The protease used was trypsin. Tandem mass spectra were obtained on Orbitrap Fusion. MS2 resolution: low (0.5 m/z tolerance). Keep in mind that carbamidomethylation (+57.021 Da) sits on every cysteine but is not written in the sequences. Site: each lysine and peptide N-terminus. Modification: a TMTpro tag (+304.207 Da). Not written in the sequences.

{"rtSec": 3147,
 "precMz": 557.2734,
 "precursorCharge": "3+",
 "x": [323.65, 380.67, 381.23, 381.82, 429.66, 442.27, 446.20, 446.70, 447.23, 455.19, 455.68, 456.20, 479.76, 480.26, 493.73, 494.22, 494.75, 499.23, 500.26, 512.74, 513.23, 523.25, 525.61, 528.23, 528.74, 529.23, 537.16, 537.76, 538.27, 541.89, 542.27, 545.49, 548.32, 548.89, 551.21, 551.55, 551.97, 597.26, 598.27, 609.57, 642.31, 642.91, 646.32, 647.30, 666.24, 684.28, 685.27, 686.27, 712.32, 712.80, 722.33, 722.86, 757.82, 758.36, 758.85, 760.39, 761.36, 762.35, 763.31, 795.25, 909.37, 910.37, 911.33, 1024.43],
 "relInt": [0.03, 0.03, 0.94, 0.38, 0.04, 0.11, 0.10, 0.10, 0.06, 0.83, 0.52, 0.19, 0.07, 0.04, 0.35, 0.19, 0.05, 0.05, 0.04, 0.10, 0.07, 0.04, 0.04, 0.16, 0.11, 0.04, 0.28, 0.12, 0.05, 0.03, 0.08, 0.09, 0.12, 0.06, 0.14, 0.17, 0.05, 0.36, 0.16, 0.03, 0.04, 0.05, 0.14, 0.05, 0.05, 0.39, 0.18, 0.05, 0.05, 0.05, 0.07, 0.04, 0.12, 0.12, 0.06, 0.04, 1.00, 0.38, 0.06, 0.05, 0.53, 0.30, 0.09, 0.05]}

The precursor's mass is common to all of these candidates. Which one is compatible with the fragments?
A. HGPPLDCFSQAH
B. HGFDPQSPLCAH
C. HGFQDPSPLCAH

B: HGFDPQSPLCAH. Match counts for b and y ions: 5 for A, 19 for B and 14 for C.

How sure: 99%
Marked peaks: 323.65 -> b(3)++; 381.23 -> b(4)++; 429.66 -> b(5)++; 442.27 -> b(1); 446.20 -> y(8)-H2O++; 455.19 -> y(8)++; 493.73 -> b(6)++; 499.23 -> b(2); 512.74 -> y(9)++; 528.23 -> b(7)-H2O++; 537.16 -> b(7)++; 551.55 -> precursor-H2O+++; 597.26 -> y(5); 598.27 -> y(5) 13C; 642.31 -> b(9)++; 646.32 -> b(3); 647.30 -> b(3) 13C; 666.24 -> y(6)-H2O; 684.28 -> y(6); 685.27 -> y(6) 13C; 722.33 -> b(10)++; 757.82 -> b(11)++; 761.36 -> b(4); 762.35 -> b(4) 13C; 909.37 -> y(8); 910.37 -> y(8) 13C; 1024.43 -> y(9)